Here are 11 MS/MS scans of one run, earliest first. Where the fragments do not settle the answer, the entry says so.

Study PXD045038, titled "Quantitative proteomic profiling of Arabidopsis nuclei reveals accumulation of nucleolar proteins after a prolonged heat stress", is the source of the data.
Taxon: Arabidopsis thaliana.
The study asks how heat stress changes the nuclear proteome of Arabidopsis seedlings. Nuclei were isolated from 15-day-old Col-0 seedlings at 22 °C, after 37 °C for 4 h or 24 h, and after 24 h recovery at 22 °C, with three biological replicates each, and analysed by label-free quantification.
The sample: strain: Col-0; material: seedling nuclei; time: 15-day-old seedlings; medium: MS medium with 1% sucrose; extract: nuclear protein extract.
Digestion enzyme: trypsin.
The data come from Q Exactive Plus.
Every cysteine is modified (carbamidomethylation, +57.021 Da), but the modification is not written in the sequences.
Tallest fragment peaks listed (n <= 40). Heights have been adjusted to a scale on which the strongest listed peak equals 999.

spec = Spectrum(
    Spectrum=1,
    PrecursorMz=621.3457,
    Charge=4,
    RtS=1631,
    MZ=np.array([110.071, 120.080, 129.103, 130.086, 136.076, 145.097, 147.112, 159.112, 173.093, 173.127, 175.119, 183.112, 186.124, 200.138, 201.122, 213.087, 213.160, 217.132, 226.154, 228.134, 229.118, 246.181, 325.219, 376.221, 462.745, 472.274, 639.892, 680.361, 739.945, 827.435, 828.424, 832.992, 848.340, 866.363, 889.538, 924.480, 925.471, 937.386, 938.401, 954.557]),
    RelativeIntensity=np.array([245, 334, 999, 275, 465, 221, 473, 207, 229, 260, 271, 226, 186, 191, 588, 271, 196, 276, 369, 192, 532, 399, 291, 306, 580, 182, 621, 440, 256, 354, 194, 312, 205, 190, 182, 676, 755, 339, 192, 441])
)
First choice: ASM(+15.99)ENGVLSVTVPKVPEKKPEVK
Match confidence: 0.90
Bond coverage: 8 of 22
Ion assignments: 129.103 y1-H2O; 639.892 y11^2; 147.112 y1; 954.557 y8; 246.181 y2; 832.992 y15^2; 325.219 int VPK; 130.086 y1-NH3; 739.945 y13^2; 472.274 y4; 889.538 y16^2

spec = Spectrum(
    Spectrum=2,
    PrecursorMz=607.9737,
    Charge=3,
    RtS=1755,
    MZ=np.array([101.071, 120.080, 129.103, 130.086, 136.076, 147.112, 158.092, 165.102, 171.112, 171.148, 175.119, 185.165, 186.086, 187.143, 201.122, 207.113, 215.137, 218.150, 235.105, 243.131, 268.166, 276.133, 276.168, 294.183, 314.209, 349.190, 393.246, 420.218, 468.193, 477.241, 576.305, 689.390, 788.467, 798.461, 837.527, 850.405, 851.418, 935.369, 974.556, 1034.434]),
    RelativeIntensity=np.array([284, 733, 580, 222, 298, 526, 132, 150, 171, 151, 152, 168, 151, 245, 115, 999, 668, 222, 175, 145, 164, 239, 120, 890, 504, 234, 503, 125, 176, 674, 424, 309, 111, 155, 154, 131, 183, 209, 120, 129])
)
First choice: M(+15.99)DKNSIDDVVLVGGSTR
Match confidence: 0.99
Bond coverage: 8 of 16 | Protein match: Heat shock 70 kDa protein 3 (HSP70-3, O65719) | Residues: 332-348 | Protein's organism: Arabidopsis thaliana
Ion assignments: 477.241 y5; 576.305 y6; 689.390 y7; 935.369 b8; 468.193 b8^2; 175.119 y1; 158.092 y1-NH3; 1034.434 b9; 420.218 y4; 276.168 y2; 788.467 y8

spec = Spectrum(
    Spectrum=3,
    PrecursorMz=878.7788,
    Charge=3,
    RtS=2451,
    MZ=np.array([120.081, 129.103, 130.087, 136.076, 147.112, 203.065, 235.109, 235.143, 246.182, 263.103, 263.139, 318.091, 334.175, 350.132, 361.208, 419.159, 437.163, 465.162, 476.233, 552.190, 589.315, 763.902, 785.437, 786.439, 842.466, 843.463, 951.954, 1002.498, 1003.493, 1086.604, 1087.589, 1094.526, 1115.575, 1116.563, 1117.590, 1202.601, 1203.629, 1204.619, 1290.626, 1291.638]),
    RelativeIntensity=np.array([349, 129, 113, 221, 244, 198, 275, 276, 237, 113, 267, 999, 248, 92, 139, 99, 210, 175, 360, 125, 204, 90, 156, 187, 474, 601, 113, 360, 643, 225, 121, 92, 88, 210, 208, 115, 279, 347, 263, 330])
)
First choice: VYALDAVFDNPEDVPEDVKTNKR
Match confidence: 0.90
Bond coverage: 6 of 22
Ion assignments: 843.463 y7-NH3; 120.081 imm(F); 235.143 a2; 263.139 b2; 334.175 b3; 1086.604 y9; 136.076 imm(Y); 951.954 y16^2; 1094.526 y19^2; 763.902 y13^2
Apparently also in the isolation window: SDDFSSLCGPVIDDVK, 2+, precursor 877.41. Ions: 147.112 y1; 203.065 b2; 246.182 y2; 318.091 b3; 361.208 y3; 465.162 b4; 476.233 y4; 552.190 b5; 589.315 y5; 785.437 y7; 842.466 y8; 1002.498 y9; 1115.575 y10; 1202.601 y11

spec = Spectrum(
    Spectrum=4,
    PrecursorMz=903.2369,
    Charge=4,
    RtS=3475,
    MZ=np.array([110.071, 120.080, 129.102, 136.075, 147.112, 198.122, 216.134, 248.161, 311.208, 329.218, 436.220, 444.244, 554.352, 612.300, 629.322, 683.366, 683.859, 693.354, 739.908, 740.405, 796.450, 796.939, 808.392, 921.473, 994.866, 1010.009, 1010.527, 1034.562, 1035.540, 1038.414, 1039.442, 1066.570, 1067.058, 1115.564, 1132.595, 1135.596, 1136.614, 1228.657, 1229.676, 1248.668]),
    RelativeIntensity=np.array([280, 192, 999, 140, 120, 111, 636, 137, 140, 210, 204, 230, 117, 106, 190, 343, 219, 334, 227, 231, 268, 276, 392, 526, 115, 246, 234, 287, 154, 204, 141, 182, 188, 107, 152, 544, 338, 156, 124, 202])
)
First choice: SKLDGQPELFIHIIPDKTNNTLTIIDSGIGMTK
Match confidence: 0.99
Bond coverage: 18 of 32
Ion assignments: 129.102 y1-H2O; 216.134 b2; 1135.596 y11; 921.473 y9; 808.392 y8; 683.366 b12^2; 693.354 y7; 1034.562 y10; 110.071 imm(H); 796.450 b14^2; 1010.009 y19^2; 740.405 b13^2 M+1; 444.244 b4; 739.908 b13^2; 329.218 b3; 436.220 y4; 1248.668 y12; 120.080 imm(F); 629.322 b6; 1066.570 y20^2; 1228.657 b11; 311.208 b3-H2O; 248.161 y2; 1229.676 b22-NH3^2; 147.112 y1; 198.122 b2-H2O; 1115.564 b10; 612.300 b6-NH3

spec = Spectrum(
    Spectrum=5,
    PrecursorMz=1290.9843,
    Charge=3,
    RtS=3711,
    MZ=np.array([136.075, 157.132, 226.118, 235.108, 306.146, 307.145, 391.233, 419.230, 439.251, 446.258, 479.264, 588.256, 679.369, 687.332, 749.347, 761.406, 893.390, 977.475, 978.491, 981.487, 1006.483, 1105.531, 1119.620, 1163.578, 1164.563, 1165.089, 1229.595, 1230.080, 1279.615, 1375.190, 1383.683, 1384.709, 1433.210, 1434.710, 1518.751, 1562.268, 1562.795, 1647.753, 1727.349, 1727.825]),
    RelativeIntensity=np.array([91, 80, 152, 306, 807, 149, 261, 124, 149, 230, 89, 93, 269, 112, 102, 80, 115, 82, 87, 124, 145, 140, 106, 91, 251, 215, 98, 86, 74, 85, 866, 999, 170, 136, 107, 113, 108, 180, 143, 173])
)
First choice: YAAISQDSGLVPIVEPEILLDGEHDIDRTYDVAEK
Match confidence: 0.90
Bond coverage: 11 of 34
Ion assignments: 1383.683 y24^2; 306.146 b3; 235.108 b2; 391.233 a4; 1164.563 y20^2; 446.258 y4; 1647.753 y14; 1433.210 y25^2; 439.251 int PIVE; 1006.483 b10; 1105.531 b11; 419.230 b4; 981.487 y8; 893.390 b9; 749.347 b7; 136.075 imm(Y); 1375.190 y24-NH3^2

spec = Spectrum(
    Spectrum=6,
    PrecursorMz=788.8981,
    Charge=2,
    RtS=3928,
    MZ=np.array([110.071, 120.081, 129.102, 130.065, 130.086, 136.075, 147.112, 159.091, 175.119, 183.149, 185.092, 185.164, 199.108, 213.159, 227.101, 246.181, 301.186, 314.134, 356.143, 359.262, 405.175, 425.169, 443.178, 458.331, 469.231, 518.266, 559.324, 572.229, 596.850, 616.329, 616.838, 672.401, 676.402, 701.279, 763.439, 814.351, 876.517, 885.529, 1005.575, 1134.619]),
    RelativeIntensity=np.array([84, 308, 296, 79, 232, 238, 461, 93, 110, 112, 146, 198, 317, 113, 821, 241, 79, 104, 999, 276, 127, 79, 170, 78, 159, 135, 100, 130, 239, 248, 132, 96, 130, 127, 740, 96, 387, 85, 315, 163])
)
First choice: (-17.03)-QFSPEEISSMVLVK
Match confidence: 0.99
Bond coverage: 10 of 13
Ion assignments: 356.143 int PEE; 227.101 int PE; 763.439 y7; 147.112 y1; 876.517 y8; 199.108 int PE-CO; 1005.575 y9; 120.081 imm(F); 129.102 y1-H2O; 359.262 y3; 616.329 y11^2; 246.181 y2; 130.086 y1-NH3; 185.164 int VL-CO; 443.178 int SPEE; 1134.619 y10; 185.092 int SP; 572.229 b5; 676.402 y6; 701.279 b6; 405.175 int SSMV; 213.159 int VL; 314.134 int SPE; 814.351 b7; 458.331 y4

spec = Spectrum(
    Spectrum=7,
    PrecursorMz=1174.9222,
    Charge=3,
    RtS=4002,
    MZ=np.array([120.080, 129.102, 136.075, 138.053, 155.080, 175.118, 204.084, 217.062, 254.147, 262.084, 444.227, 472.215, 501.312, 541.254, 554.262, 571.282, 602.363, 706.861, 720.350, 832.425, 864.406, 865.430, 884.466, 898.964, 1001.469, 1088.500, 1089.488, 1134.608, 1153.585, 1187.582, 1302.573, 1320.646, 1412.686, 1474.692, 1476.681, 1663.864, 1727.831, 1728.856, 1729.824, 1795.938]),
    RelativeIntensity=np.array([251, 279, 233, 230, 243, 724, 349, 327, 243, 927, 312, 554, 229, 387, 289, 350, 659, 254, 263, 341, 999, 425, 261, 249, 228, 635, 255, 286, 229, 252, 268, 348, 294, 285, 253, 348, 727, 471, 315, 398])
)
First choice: M(+15.99)NPLVSLLHLYDVVNAPGVTADVSHM(+15.99)DTGAVVR
Match confidence: 0.90
Bond coverage: 13 of 32
Ion assignments: 864.406 y17^2; 262.084 b2; 1727.831 y17; 175.118 y1; 602.363 y6; 1088.500 y10; 472.215 b4; 1795.938 b16; 571.282 b5; 444.227 a4; 554.262 b5-NH3; 1134.608 b10; 1474.692 y14; 706.861 b12^2; 1187.582 y11; 155.080 int PG; 254.147 int PGV; 136.075 imm(Y); 1153.585 prec-CH4SO^3; 501.312 y5; 1001.469 y9

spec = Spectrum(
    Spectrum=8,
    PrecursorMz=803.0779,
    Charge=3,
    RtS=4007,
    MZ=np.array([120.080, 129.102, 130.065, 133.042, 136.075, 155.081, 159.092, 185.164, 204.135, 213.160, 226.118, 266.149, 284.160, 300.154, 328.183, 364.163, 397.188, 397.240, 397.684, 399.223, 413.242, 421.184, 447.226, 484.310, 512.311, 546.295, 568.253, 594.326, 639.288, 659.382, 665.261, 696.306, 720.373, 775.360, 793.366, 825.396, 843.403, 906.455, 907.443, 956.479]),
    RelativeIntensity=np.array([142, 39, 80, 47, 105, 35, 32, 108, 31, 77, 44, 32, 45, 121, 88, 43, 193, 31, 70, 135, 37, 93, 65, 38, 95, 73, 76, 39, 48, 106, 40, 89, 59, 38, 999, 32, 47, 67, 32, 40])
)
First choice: VLDALFPSVLGGTCAIPGAFGCGK
Match confidence: 0.99
Bond coverage: 13 of 23
Ion assignments: 793.366 y8; 397.188 y8^2; 120.080 imm(F); 399.223 b4; 300.154 int LDA; 185.164 a2; 659.382 b6; 512.311 b5; 421.184 y4; 696.306 y7; 328.183 b3; 213.160 b2; 568.253 y5; 906.455 y9; 447.226 int DALF; 639.288 y6; 133.042 imm(C(cam)); 284.160 int PSV; 226.118 int PGA; 364.163 y3; 129.102 y1-H2O; 484.310 a5; 413.242 int LDAL; 155.081 int PG; 266.149 int PSV-H2O; 204.135 y2

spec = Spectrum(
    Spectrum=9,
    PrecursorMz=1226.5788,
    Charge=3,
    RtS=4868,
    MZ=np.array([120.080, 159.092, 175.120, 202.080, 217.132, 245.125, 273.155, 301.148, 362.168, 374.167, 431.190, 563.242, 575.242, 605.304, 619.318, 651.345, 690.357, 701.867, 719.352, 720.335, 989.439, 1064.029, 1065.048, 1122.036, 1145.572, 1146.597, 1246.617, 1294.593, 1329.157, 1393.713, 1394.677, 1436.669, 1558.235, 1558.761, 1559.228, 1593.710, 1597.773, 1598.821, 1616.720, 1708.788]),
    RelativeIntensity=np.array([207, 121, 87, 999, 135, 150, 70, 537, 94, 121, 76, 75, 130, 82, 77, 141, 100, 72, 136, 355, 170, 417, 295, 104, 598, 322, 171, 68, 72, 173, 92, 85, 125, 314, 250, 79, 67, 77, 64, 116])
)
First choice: none found

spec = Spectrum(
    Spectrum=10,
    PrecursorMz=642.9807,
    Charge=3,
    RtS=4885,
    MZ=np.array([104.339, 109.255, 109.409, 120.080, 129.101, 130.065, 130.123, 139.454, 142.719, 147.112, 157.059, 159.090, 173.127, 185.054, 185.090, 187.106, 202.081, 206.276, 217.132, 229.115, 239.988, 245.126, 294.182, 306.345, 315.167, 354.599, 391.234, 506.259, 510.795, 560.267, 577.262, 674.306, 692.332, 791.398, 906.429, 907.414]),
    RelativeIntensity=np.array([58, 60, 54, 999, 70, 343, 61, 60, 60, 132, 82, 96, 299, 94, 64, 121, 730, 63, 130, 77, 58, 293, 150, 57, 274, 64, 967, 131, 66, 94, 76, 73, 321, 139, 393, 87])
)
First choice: SNIFDPFSLDVWDPFK
Match confidence: 0.99
Bond coverage: 11 of 15 | Protein match: 17.6 kDa class I heat shock protein 2 (HSP17.6B, Q9ZW31) | Residues: 14-29 | Protein's organism: Arabidopsis thaliana
Ion assignments: 120.080 imm(F); 391.234 y3; 202.081 b2; 906.429 y7; 692.332 y5; 245.126 int PF; 315.167 b3; 294.182 y2; 791.398 y6; 147.112 y1; 506.259 y4; 217.132 int PF-CO; 159.090 imm(W); 560.267 int PFSLD; 185.054 b2-NH3; 229.115 int LD; 577.262 b5; 674.306 b6; 129.101 y1-H2O

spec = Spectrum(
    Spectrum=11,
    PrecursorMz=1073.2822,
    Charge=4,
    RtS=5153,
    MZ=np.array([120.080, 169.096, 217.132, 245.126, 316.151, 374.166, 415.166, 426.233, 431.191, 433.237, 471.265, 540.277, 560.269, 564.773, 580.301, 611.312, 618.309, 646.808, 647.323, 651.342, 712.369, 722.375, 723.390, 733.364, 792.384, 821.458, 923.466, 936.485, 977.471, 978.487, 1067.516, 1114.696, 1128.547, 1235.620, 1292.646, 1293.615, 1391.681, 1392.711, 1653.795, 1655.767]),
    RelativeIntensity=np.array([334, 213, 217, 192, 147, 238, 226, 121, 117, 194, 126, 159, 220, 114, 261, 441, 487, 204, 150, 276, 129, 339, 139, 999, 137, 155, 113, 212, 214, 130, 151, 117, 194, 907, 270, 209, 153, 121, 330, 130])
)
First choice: RTNVFDPFSLDVFDPFEGFLTPSGLANAPAMDVAAFTNAK
Match confidence: 0.90
Bond coverage: 15 of 39 | Protein match: 17.6 kDa class I heat shock protein 3 (HSP17.6C, P13853) | Residues: 12-51 | Protein's organism: Arabidopsis thaliana
Ion assignments: 733.364 b6; 1235.620 y12; 618.309 y12^2; 722.375 y7; 120.080 imm(F); 1653.795 b14; 651.342 y6; 1292.646 b11; 580.301 y5; 415.166 int PAMD; 560.269 int PFSLD; 217.132 int PF-CO; 977.471 b8; 169.096 int AP; 936.485 y9; 646.808 b11^2; 433.237 y4; 245.126 int PF; 540.277 int PSGLAN; 821.458 y8; 1391.681 b12; 1067.516 y10; 316.151 int SLD; 471.265 b4; 426.233 int PSGLA; 431.191 int PFEG; 923.466 y19^2